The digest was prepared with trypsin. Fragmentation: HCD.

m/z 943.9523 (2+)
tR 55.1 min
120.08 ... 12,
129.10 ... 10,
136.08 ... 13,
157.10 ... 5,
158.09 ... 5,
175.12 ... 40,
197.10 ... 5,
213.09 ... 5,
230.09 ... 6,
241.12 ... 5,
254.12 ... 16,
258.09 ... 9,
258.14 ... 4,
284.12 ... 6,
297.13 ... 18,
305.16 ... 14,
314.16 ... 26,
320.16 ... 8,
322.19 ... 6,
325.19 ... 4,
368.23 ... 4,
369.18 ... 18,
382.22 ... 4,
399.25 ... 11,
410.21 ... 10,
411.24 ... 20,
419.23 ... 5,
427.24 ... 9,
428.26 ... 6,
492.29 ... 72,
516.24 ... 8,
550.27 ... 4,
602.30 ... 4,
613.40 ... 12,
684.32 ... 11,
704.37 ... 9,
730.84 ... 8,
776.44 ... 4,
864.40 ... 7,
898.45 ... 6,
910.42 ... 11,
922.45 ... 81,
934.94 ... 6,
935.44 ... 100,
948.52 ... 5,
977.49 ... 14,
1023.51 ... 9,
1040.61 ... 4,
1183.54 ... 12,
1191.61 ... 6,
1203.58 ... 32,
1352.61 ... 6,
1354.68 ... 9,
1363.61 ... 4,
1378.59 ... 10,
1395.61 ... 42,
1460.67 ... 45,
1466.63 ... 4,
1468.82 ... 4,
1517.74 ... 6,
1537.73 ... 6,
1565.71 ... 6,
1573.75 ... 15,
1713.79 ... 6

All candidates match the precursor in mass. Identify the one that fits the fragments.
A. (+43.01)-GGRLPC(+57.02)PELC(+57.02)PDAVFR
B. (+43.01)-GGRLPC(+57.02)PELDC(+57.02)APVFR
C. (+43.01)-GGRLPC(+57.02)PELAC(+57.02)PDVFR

It is A, (+43.01)-GGRLPC(+57.02)PELC(+57.02)PDAVFR.

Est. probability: 99%
Fragment annotation:
120.08 immonium F
158.09 y1-NH3
175.12 y1
213.09 internal PD
230.09 internal PC(+57.02)-CO
258.09 internal PC(+57.02)
284.12 internal PDA
297.13 b3-NH3
305.16 y2-NH3
314.16 b3
322.19 y2
399.25 a4
410.21 b4-NH3
427.24 b4
492.29 y4
602.30 y10++
684.32 b6
704.37 y6
730.84 y12++
864.40 y7
910.42 b8
934.94 precursor-H2O++
935.44 precursor-NH3++
977.49 y8
1023.51 b9
1183.54 b10
1203.58 y10
1363.61 y11
1378.59 b12-NH3
1395.61 b12
1460.67 y12
1537.73 a14
1565.71 b14
1573.75 y13